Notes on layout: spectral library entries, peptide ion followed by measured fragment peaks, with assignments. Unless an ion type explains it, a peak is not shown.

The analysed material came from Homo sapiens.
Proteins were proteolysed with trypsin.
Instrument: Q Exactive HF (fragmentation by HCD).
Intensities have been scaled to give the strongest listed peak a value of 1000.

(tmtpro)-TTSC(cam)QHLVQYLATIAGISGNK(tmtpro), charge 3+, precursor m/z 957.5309
m/z=510.249 relInt=1000 ann=b6²⁺; m/z=680.857 relInt=877 ann=b9²⁺ isotope; m/z=709.418 relInt=808 ann=y4; m/z=566.792 relInt=803 ann=b7²⁺; m/z=762.389 relInt=803 ann=b10²⁺ isotope; m/z=680.356 relInt=800 ann=b9²⁺; m/z=950.561 relInt=662 ann=y7; m/z=879.524 relInt=658 ann=y6; m/z=616.827 relInt=634 ann=b8²⁺ isotope; m/z=761.887 relInt=614 ann=b10²⁺
m/z=616.326 relInt=560 ann=b8²⁺; m/z=818.931 relInt=472 ann=b11²⁺ isotope; m/z=110.072 relInt=440 ann=Imm-H; m/z=882.433 relInt=420 ann=b5; m/z=622.386 relInt=410 ann=y3; m/z=451.320 relInt=345 ann=y1; m/z=895.466 relInt=342 ann=b13-H2O²⁺; m/z=818.430 relInt=263 ann=b11²⁺; m/z=853.949 relInt=188 ann=b12²⁺; m/z=1019.493 relInt=185 ann=b6
m/z=822.502 relInt=178 ann=y5; m/z=1164.693 relInt=170 ann=y9; m/z=1236.731 relInt=155 ann=y10 isotope; m/z=1231.644 relInt=152 ann=b8; m/z=1132.578 relInt=142 ann=b7; m/z=305.215 relInt=142 ann=tag ion; m/z=1063.644 relInt=139 ann=y8; m/z=565.363 relInt=135 ann=y2; m/z=1235.728 relInt=130 ann=y10; m/z=753.381 relInt=81 ann=b10-NH3²⁺
m/z=754.370 relInt=73 ann=b4; m/z=1349.816 relInt=64 ann=y11 isotope; m/z=1348.820 relInt=64 ann=y11; m/z=406.263 relInt=54 ann=b1; m/z=405.213 relInt=53 ann=int(QYL); m/z=904.474 relInt=52 ann=b13²⁺; m/z=507.311 relInt=44 ann=b2; m/z=594.342 relInt=44 ann=b3; m/z=391.198 relInt=42 ann=int(VQY); m/z=933.535 relInt=42 ann=y7-NH3
ID confidence: firm, 99%

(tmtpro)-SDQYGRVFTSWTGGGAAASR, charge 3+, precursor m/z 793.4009
m/z=646.328 relInt=1000 ann=y8; m/z=747.376 relInt=999 ann=y9; m/z=175.119 relInt=750 ann=y1; m/z=305.215 relInt=625 ann=tag ion; m/z=1020.489 relInt=589 ann=y11; m/z=1122.539 relInt=515 ann=y12 isotope; m/z=1269.609 relInt=482 ann=y13 isotope; m/z=101.072 relInt=475 ann=Imm-Q; m/z=1121.535 relInt=450 ann=y12; m/z=1103.526 relInt=429 ann=y12-H2O
m/z=159.092 relInt=418 ann=Imm-W; m/z=934.457 relInt=368 ann=y10 isotope; m/z=507.274 relInt=364 ann=b2; m/z=1268.606 relInt=364 ann=y13; m/z=933.458 relInt=345 ann=y10; m/z=589.307 relInt=285 ann=y7; m/z=1368.674 relInt=252 ann=y14 isotope; m/z=120.081 relInt=223 ann=Imm-F; m/z=245.125 relInt=207 ann=y2-NH3; m/z=136.076 relInt=202 ann=Imm-Y
m/z=927.955 relInt=192 ann=y18-NH3²⁺; m/z=787.730 relInt=192 ann=precursor-NH3³⁺; m/z=936.464 relInt=191 ann=y18²⁺; m/z=158.093 relInt=181 ann=y1-NH3; m/z=112.087 relInt=172 ann=Imm-R-NH3; m/z=404.227 relInt=165 ann=y4; m/z=555.797 relInt=162 ann=b7²⁺; m/z=506.262 relInt=160 ann=b6²⁺; m/z=1367.672 relInt=159 ann=y14; m/z=635.333 relInt=144 ann=b3
m/z=1011.516 relInt=116 ann=b6; m/z=244.093 relInt=105 ann=int(DQ); m/z=915.447 relInt=103 ann=y10-H2O
ID confidence: firm, 99%